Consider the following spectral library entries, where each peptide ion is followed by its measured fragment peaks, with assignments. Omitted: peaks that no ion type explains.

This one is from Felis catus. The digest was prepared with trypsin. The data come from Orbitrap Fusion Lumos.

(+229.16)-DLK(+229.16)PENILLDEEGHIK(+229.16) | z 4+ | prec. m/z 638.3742
[
376.274,100 y1
634.881,27 b7^2
805.477,26 b10^2
489.357,26 y2
691.423,25 b8^2
578.340,24 b6^2
230.169,22 cleaved tag
110.071,18 imm. H
963.028,18 b13^2
313.712,12 y3^2
869.997,11 b11^2
747.963,10 b9^2
683.437,9 y4
342.223,7 y4^2
]
Match confidence: 99%

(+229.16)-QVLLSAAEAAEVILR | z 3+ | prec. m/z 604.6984
[
570.381,100 b3
771.472,90 y7
457.296,79 b2
700.434,78 y6
752.486,68 b5-H2O
683.465,59 b4
900.513,58 y8
770.496,48 b5
629.398,45 y5
500.355,44 y4
841.533,36 b6
971.550,34 y9
201.087,28 internal AE
823.522,25 b6-H2O
175.118,23 y1
912.570,23 b7
358.229,22 b1
401.287,21 y3
272.124,17 internal AAE
1129.618,14 y11
288.203,14 y2
882.502,11 y8-H2O
102.055,10 imm. E
1042.593,10 y10
271.176,9 y2-NH3
143.081,9 internal AA
230.170,9 cleaved tag
173.092,8 internal AE-CO
1041.611,8 b8
429.302,6 a2
]
Match confidence: 99%

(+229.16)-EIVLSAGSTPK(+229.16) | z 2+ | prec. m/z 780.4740
[
230.170,100 cleaved tag
473.328,58 y2
571.365,53 b3
876.495,50 y7
684.449,44 b4
376.276,40 y1
472.296,36 b2
359.212,36 b1
771.482,30 b5
989.580,27 y8
444.302,26 a2
331.218,25 a1
718.431,21 y5
1087.617,17 b9
574.378,13 y3
789.469,12 y6
]
Match confidence: 99%

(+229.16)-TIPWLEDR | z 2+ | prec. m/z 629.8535
[
815.402,100 y6
175.118,97 y1
444.301,93 b2
331.217,74 b1
230.169,67 cleaved tag
290.145,59 y2
727.431,49 b4
1084.580,29 b7
840.515,27 b5
969.555,25 b6
928.485,24 y7
416.306,21 a2
284.139,19 internal PW
273.119,18 y2-NH3
699.435,18 a4
798.375,17 y6-NH3
641.290,14 internal PWLED
303.222,14 a1
397.223,13 internal IPW
620.848,13 parent-H2O^2
256.143,13 internal PW-CO
158.092,13 y1-NH3
526.265,10 internal PWLE
426.291,10 b2-H2O
541.353,9 b3
]
Match confidence: 99%